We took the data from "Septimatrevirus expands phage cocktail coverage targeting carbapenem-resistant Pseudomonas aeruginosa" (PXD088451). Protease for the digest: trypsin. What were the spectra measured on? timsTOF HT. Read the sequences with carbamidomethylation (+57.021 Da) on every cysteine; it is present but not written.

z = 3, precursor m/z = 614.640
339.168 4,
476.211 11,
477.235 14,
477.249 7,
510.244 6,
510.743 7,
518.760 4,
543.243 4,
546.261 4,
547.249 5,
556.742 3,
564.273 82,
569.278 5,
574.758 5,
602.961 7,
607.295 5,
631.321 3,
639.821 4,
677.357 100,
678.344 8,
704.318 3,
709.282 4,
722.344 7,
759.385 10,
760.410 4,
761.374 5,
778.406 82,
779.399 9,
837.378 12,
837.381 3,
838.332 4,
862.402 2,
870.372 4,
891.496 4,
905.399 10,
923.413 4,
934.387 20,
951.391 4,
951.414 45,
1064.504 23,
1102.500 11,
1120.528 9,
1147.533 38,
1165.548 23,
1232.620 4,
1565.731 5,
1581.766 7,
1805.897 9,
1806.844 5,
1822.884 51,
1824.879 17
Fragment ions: b_8(2+) 476.21 | y_4 477.24 | y_5-H2O 546.26 | y_5-NH3 547.25 | y_5 564.27 | b_10-NH3(2+) 574.76 | b_11(2+) 639.82 | y_6 677.36 | b_6 722.34 | y_7-NH3 761.37 | y_7 778.41 | b_7 837.38 | y_8 891.50 | b_8-NH3 934.39 | b_8 951.41 | b_9 1064.50 | b_10-H2O 1147.53 | b_10 1165.55 | y_14-H2O 1581.77
Assignment: IEHDLNDNLTLSNSTR
Match confidence: 90%
Modified residues: none | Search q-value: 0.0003 | Precursor neutral mass: 1840.898 Da | Residues the ladder does not order: I1-N6, N13-R16